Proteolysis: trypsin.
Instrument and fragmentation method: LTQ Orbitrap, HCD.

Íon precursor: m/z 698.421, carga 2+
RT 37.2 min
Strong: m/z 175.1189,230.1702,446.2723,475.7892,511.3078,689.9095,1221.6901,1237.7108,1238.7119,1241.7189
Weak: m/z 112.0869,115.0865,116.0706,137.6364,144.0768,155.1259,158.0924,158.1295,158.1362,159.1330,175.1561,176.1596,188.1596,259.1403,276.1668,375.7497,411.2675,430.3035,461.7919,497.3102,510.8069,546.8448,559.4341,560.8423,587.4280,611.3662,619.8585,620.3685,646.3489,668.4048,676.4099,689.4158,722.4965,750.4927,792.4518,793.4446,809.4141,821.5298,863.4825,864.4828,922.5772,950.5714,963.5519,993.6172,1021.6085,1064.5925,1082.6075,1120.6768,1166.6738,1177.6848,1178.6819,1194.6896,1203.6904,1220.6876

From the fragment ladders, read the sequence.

At charge 2+, a precursor m/z of 698.421 gives a neutral mass of 1394.827 Da.

The y ions, taken from the C-terminus, build up from water plus a proton (19.018):
y1 175.1189: +156.1011 = R
y2 276.1668: +101.0479 = T
y4 446.2723: +170.1055 = a gap, perhaps A + V, or G + L/I
y6 646.3489: +200.0766 = a gap, perhaps A + E, or C + P
y7 809.4141: +163.0652 = Y
Subtracting the last y ion from MH+: 586.42 = K(+229.16) with the terminal +229.16

The b ions, taken from the N-terminus, build up from a proton (1.007):
b1 587.4280: +586.4207 = K(+229.16) with the terminal +229.16
b2 750.4927: +163.0647 = Y
b3 821.5298: +71.0371 = A
b4 950.5714: +129.0416 = E
b5 1021.6085: +71.0371 = A
b6 1120.6768: +99.0683 = V
From: last b ion; to: whole peptide (MH+ - H2O); difference: 257.15 = a gap, perhaps R + T

The peptide comes out as (+229.16)-K(+229.16)YAEAVTR, calculated mass 1394.829 Da.

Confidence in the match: 99%
Assigned peaks: 175.1189 [y1], 276.1668 [y2], 446.2723 [y4], 646.3489 [y6], 809.4141 [y7], 587.4280 [b1], 750.4927 [b2], 821.5298 [b3], 950.5714 [b4], 475.7892 [b4²⁺], 1021.6085 [b5], 511.3078 [b5²⁺], 1120.6768 [b6], 560.8423 [b6²⁺], 611.3662 [b7²⁺], 158.0924 [y1-NH3], 259.1403 [y2-NH3], 559.4341 [a1], 722.4965 [a2], 922.5772 [a4], 993.6172 [a5], 689.4158 [parent-H2O²⁺], 689.9095 [parent-NH3²⁺], 112.0869 [imm(R-NH3)], 230.1702 [whole tag]